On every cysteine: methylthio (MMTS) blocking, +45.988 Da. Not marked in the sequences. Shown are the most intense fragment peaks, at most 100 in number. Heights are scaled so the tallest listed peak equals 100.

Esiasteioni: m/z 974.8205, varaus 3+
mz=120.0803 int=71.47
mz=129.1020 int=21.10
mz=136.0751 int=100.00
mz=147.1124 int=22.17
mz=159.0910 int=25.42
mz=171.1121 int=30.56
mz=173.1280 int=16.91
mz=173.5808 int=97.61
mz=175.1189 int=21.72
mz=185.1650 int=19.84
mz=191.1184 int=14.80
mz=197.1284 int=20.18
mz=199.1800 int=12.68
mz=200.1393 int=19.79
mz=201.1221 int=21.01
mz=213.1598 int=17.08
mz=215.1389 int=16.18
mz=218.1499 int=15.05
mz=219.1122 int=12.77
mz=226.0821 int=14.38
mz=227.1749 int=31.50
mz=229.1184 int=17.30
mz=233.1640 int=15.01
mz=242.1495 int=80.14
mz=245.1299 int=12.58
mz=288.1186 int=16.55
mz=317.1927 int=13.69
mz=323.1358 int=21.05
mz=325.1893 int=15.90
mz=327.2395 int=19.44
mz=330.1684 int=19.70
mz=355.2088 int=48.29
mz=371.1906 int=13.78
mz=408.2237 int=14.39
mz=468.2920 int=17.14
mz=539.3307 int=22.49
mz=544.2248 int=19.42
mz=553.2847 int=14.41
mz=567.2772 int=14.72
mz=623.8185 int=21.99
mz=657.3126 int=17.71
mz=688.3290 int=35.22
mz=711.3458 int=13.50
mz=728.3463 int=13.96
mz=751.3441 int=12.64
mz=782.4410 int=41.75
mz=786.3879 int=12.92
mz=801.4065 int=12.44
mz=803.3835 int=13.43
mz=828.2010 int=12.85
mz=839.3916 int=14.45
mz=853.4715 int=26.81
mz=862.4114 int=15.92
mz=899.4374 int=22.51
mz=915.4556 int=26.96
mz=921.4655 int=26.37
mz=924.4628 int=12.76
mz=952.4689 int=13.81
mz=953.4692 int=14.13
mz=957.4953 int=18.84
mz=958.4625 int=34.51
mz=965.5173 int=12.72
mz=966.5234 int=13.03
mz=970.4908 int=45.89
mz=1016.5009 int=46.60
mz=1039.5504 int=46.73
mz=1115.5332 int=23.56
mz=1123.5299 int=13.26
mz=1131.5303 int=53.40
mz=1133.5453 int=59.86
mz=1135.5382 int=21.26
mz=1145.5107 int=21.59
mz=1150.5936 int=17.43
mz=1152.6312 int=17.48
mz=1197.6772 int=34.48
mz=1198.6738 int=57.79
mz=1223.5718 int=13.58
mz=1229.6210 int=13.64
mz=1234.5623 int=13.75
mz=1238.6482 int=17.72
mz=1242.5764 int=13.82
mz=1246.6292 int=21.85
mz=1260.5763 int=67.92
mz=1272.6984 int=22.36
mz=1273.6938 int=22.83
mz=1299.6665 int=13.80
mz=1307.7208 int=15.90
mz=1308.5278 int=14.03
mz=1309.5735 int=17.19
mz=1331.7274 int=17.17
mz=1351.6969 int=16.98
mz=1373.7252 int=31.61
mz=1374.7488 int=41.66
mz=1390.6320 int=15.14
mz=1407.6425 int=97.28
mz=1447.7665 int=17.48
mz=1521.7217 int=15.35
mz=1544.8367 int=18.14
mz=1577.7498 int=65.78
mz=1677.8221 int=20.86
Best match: IGALQEASEAYLVGLFEDTNLCAIHAK (0.99)
PTMs: only the fixed ones
Molecular formula: C129H204N32O41S2
Calculated mass: 2921.4303 Da
Share of listed intensity explained: 46%
Bond coverage: 19 of 26
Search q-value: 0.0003
Measured neutral mass: 2921.440 Da
Specificity: one end was not made by the enzyme
Residues the ladder does not order: I1-G2, L4-E9, G14-L15
Explained peaks:
136.0751  Imm-Y
1407.6425  y12
242.1495  b3
120.0803  Imm-F
1260.5763  y11
1577.7498  y14
1133.5453  b11
1131.5303  y10
355.2088  y3
1016.5009  y9
970.4908  b10
688.3290  y6
171.1121  b2
915.4556  y8
1115.5332  b11-H2O
899.4374  b9
539.3307  y5
147.1124  y1
1246.6292  b12
129.1020  y1-H2O
201.1221  y2-NH3
185.1650  int LV-CO
200.1393  y2-H2O
468.2920  y4
213.1598  int LV
288.1186  int EAS
218.1499  y2
953.4692  b10-NH3
1242.5764  y11-H2O
952.4689  b10-H2O
371.1906  int LQE
1229.6210  b12-NH3
801.4065  y7

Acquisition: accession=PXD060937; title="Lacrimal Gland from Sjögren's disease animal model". The sample was prepared from Mus musculus. Sample conditions: material: lacrimal gland; strain: NOR/LtJ (NOD-derived); health: Sjögren's disease model (dry eye); time: 38 weeks of age; extract: urea lysate, S-Trap tryptic digest. Enzyme used for proteolysis: trypsin. Spectra from Orbitrap Fusion ETD, fragmentation method HCD.